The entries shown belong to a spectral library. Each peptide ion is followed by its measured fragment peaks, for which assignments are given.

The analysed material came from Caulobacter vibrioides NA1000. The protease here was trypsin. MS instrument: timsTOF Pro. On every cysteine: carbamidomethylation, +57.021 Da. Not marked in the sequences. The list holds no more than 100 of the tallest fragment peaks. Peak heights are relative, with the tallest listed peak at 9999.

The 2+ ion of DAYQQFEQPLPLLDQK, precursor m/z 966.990
238.370	281,
257.122	424 [internal-QQ],
257.157	352,
258.145	383 [y2-NH3],
275.168	490 [y2],
276.133	327 [internal-QF],
276.175	260,
290.149	337,
293.124	398,
293.132	250,
305.110	265,
333.129	321,
350.134	1734 [b3],
367.162	459,
387.168	475 [internal-QFE-H2O],
390.172	327,
390.199	296 [y3],
392.200	357,
403.153	485,
405.177	286 [internal-QFE],
405.196	281,
418.159	372,
420.192	260,
422.202	510,
452.185	347,
460.187	362 [b4-H2O],
478.194	1622 [b4],
478.209	648,
503.283	352 [y4],
503.299	459,
504.149	316,
517.310	301 [y9-H2O 2+],
533.235	658 [internal-QQFE],
536.247	377,
551.647	270,
556.201	388,
578.252	643,
588.250	286,
606.252	3393 [b5],
638.303	464,
656.846	301,
661.294	531,
673.294	301,
692.277	311,
695.408	459 [y6-H2O],
709.291	291,
713.320	347,
713.391	720,
713.419	9999 [y6],
715.406	255,
725.325	475 [a6],
726.338	541,
728.902	663,
730.396	286,
736.289	367 [b6-NH3],
742.385	327,
751.924	332,
753.319	3159 [b6],
775.364	260,
782.359	362,
783.427	362 [y13-H2O 2+],
801.449	352,
826.511	1025 [y7],
843.850	321,
861.331	377,
865.327	286 [b7-NH3],
865.941	724,
871.463	260,
874.455	566,
882.354	1087 [b7],
882.381	362,
883.353	1153 [b7 iso1],
908.558	260,
914.462	286,
923.555	7831 [y8],
925.546	362,
949.951	286,
958.481	576 [precursor-NH3 2+],
969.514	377,
993.388	939 [b8-NH3],
993.414	510,
1011.412	602,
1011.429	454,
1011.456	377,
1034.605	561,
1051.615	847 [y9],
1053.622	286,
1055.533	260,
1180.660	1678 [y10],
1220.558	597 [b10],
1221.551	1133,
1310.635	281,
1327.729	541 [y11],
1328.733	612 [y11 iso1],
1338.783	265,
1438.797	260,
1583.847	1290 [y13],
1915.943	1545,
1915.952	1433,
1932.968	6298 [precursor]
Confidence in the match: near certain

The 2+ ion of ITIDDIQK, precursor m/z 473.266
202.127	368,
239.150	551,
257.154	326,
258.141	743,
258.148	276,
271.138	460,
273.112	317,
275.170	1328 [y2],
282.146	643,
305.162	384,
311.211	435,
312.153	301 [internal-TID-H2O],
326.132	292,
330.162	1645 [internal-TID],
338.124	301,
343.213	284,
344.146	2815 [internal-IDD],
346.819	125,
357.171	551,
370.244	443 [y3-H2O],
373.187	643,
388.252	1219 [y3],
389.251	1244,
389.261	936,
389.369	125,
391.205	384,
394.220	660,
395.230	476,
402.218	443,
411.168	384,
413.673	543,
427.173	568,
429.221	351,
444.133	551,
445.192	1904 [internal-TIDD],
455.176	1078,
458.236	485,
461.261	1103,
470.207	301,
486.256	727 [y4-NH3],
490.259	309,
503.278	4528 [y4],
505.269	518,
506.088	125,
506.314	1337,
507.300	359,
514.275	309,
520.228	342,
522.278	284,
530.285	743,
540.270	242 [b5-H2O],
547.260	368,
557.292	226,
557.374	393,
558.274	1153 [b5],
559.305	342,
559.747	401,
561.284	326,
573.341	217,
574.338	2966,
577.348	309,
586.343	401,
605.378	2280,
616.372	451,
618.307	7001 [y5],
618.359	150,
628.293	259,
654.357	485,
668.321	702,
670.327	359,
671.315	368,
673.399	1328,
684.396	209,
686.332	301,
690.324	342,
700.396	134,
703.378	326,
713.385	618 [y6-H2O],
714.360	393 [y6-NH3],
718.425	435,
718.446	342,
719.420	610,
731.132	393,
731.391	5825 [y6],
732.380	1153,
732.495	192,
733.476	301,
734.484	468,
741.368	843,
741.457	460,
788.408	359,
788.434	443,
801.466	902,
814.409	911,
815.463	501,
831.467	426,
832.438	9999 [y7],
842.401	342,
842.422	1578,
847.441	368
Confidence in the match: near certain

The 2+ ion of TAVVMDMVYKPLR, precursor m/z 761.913
270.180	108 [internal-AVV],
272.162	409 [b3],
273.162	204,
286.119	152,
343.238	165,
346.142	175 [internal-VMD],
360.787	104,
371.227	1040 [b4],
373.232	171,
385.255	484 [y3],
403.200	231,
409.250	111,
420.201	171,
445.212	134 [internal-VVMD],
453.770	219 [y7 2+],
457.870	127,
474.210	131,
502.268	313 [b5],
511.283	113 [y8 2+],
511.749	117,
511.777	117,
512.770	131,
513.348	427 [y4],
515.352	104,
518.231	136,
533.840	102,
545.745	102,
548.813	171,
557.247	110,
576.797	259 [y9 2+],
577.804	329,
579.291	144,
608.825	102,
617.292	186 [b6],
618.309	117 [b11 2+],
620.303	146,
625.334	102,
626.336	463 [y10 2+],
626.827	365,
626.846	133,
627.331	473,
633.398	133,
650.274	150,
666.548	119,
672.348	115,
676.415	1254 [y5],
677.966	159,
679.426	136,
711.887	106,
713.384	150,
716.886	188,
720.328	133,
720.354	136,
720.955	496,
748.334	423 [b7],
763.920	655,
775.483	1001 [y6],
850.399	131,
906.483	159,
906.521	846 [y7],
1021.551	1097 [y8],
1152.588	2959 [y9],
1251.652	1037 [y10],
1252.705	123,
1350.677	381,
1350.730	2058 [y11],
1522.813	9999 [precursor],
1522.891	361
Confidence in the match: near certain

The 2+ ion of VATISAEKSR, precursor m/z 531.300
215.144	566,
241.153	566,
254.148	1485 [b3-H2O],
262.150	749 [y2],
263.143	552,
268.166	453,
272.153	580,
298.180	990,
327.165	933,
339.229	481,
339.687	1216,
339.710	212,
342.190	481,
359.894	438,
390.244	679 [y3],
397.825	679,
410.167	1075,
410.722	1117,
415.721	1202,
426.224	679,
429.234	1160,
437.243	1047 [y8-H2O 2+],
446.243	2815 [y8 2+],
448.274	212,
509.285	1258,
519.289	580 [y4],
520.268	396,
520.292	1542,
522.292	976 [precursor-H2O 2+],
526.306	580,
590.327	5161 [y5],
590.357	198,
593.327	834,
601.303	226,
659.332	552,
661.297	396,
677.261	552,
677.357	9999 [y6],
677.385	297,
680.967	198,
790.440	5698 [y7],
790.548	198,
841.437	410,
848.483	651,
868.423	707,
873.475	255 [y8-H2O],
874.462	410 [y8-NH3],
891.487	6562 [y8],
894.498	1061,
962.522	7836,
962.525	1174 [y9]
Confidence in the match: near certain

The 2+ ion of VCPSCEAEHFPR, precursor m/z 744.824
272.169	713 [y2],
338.139	102,
419.238	200 [y3],
523.230	163 [y8 2+],
556.294	338 [y4],
556.311	150,
606.267	250 [y10-H2O 2+],
635.193	105,
651.750	103,
685.352	114 [y5],
696.793	150,
735.818	145 [precursor-H2O 2+],
746.820	149,
746.879	167,
756.381	122 [y6],
811.304	191,
907.310	103,
960.359	139,
1045.446	333 [y8],
1229.538	9999 [y10],
1233.529	119,
1389.580	929 [y11],
1488.633	3938 [precursor]
Confidence in the match: near certain